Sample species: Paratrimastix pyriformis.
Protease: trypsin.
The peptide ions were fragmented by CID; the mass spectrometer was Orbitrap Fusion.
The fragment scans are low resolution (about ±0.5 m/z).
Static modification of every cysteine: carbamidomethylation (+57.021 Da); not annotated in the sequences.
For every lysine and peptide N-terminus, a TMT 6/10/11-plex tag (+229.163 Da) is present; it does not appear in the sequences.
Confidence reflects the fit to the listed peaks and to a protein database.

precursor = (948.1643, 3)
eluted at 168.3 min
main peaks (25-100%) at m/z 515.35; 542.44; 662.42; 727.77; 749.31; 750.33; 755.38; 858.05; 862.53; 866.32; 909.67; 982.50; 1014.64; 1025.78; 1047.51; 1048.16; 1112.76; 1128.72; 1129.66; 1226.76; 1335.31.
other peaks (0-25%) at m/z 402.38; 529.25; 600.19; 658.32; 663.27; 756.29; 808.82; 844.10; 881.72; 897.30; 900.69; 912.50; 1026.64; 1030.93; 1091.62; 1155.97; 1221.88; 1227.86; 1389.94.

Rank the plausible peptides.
{"QAINVMQNPLDYNSYISFLNIR": "99%"}

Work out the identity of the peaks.
y3 = 402.38, y4 = 515.35, y5 = 662.42, y6 = 749.31, y7 = 862.53, y8 = 1025.78, y9 = 1112.76, y10 = 1226.76, y11 = 1389.94, y14 2+ = 858.05, b3 = 542.44, b5 = 755.38, b7 = 1014.64, b8 = 1128.72, b11 2+ = 727.77, b13 2+ = 866.32, b14 2+ = 909.67, b16 2+ = 1047.51, b14-H2O 2+ = 900.69, b18-H2O 2+ = 1155.97, y5 M+1 = 663.27, b5 M+1 = 756.29, y8 M+1 = 1026.64, b8 M+1 = 1129.66, y10 M+1 = 1227.86

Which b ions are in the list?
b3, b5, b7, b8, b11, b13, b14 and b16.

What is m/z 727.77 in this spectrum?
It is b11 2+ at m/z 727.77: the first 11 residues (QAINVMQNPLD), charge 2+.

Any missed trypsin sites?
The peptide contains none.